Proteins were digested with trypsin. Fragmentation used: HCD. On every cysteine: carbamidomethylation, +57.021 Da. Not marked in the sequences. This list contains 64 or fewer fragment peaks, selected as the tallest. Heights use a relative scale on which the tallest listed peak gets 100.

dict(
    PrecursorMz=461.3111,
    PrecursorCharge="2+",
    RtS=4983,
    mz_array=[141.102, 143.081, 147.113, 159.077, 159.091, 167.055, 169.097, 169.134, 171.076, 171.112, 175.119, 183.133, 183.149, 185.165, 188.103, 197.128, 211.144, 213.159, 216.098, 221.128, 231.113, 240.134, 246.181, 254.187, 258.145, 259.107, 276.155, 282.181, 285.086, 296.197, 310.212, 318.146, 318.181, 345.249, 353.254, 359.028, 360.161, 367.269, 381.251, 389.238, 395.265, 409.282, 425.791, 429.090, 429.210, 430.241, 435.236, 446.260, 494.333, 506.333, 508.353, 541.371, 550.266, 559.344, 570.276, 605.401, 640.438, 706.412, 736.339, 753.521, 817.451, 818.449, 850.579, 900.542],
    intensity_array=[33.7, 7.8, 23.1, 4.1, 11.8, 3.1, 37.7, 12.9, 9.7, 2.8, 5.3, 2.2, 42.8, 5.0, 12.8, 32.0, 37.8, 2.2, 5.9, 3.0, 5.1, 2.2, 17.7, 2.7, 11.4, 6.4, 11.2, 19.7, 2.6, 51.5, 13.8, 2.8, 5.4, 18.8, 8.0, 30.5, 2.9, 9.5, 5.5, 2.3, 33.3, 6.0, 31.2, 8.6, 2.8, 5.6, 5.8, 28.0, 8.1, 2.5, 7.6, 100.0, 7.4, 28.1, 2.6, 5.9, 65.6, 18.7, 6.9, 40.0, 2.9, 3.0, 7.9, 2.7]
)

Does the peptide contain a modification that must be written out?
Modifications to report: none.

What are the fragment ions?
y1	147.11
y2	246.18
y3	345.25
y5	541.37
y6	640.44
y7	753.52
y8	850.58
y8^2+	425.79
b2	169.10
b3	282.18
b4	381.25
a2	141.10
a3	254.19
a4	353.25
int VP-28	169.13
int PI-28	183.15
int IV-28	185.17
int VP	197.13
int PI	211.14
int IV	213.16
int VPV	296.20
int PIV	310.21
int VPVV	395.27
int IVPV	409.28
int PIVPV	506.33
int PIVPVV	605.40

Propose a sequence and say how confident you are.
1. APIVPVVVK | fairly confident, 90%
2. APLVPVVVK | doubtful, 10%
Probably mixed in: NTFLGLEK, 2+, precursor 461.26. Ions: b2 216.10, y2 276.16, y3 389.24, y4 446.26, y5 559.34, y6 706.41